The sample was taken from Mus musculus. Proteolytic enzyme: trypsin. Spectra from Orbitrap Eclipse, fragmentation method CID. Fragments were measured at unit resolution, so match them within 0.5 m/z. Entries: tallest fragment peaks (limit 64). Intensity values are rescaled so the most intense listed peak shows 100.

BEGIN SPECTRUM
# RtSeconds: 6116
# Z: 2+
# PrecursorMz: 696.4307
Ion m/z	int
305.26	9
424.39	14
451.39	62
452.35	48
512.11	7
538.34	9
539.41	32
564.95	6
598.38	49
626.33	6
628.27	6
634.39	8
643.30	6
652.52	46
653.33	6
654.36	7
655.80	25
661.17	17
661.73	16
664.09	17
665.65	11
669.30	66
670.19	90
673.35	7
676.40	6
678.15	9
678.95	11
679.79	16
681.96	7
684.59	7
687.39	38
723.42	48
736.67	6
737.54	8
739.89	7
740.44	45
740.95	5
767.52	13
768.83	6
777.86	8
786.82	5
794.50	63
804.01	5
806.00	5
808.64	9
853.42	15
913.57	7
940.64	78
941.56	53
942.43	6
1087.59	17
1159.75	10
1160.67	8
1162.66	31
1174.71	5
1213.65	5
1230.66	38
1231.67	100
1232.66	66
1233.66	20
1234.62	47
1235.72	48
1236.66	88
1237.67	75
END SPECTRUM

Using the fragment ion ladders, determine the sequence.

Neutral mass 1390.847 Da (precursor m/z 696.4307, 2+).

y ladder, read from the C-terminal end, beginning with water plus a proton (19.018):
y1 451.39: +432.37 = K(+304.21)
y2 598.38: +146.99 = F
y4 740.44: +142.06 = a mass that would fit A + A
y6 940.64: +200.20 = a gap (could be A + E, or L/I + S, or T + V, in either order)
From the last y ion to the intact peptide (MH+): 451.21 = F with the terminal +304.21

Starting from a proton (1.007), the b series reads from the N-terminus:
b2 539.41: +538.40 = a gap (could be A + Y, or F + S, or H + P, or M(+15.99) + S, after taking off the terminal +304.21, in either order)
b3 652.52: +113.11 = L/I
b4 723.42: +70.90 = A
b5 794.50: +71.08 = A
Gap from the last b ion to MH+ - H2O: 579.34 = a gap (could be F + K(+304.21), or K(+304.21) + M(+15.99), in either order)

From b 539.41, y 940.64 and the neutral mass: 87.19 = S

The spectrum matches (tmtpro)-FSLAAFK(tmtpro), whose calculated mass is 1390.847 Da. The masses do not tell L from I, so that choice is not read from the ladders.

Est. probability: 0.99
Ion assignments: y1 = 451.39; y2 = 598.38; y4 = 740.44; y6 = 940.64; b2 = 539.41; b3 = 652.52; b4 = 723.42; b5 = 794.50; b3-18 = 634.39; a1 = 424.39; a6 = 913.57; parent-18^2+ = 687.39; b3 isotope = 653.33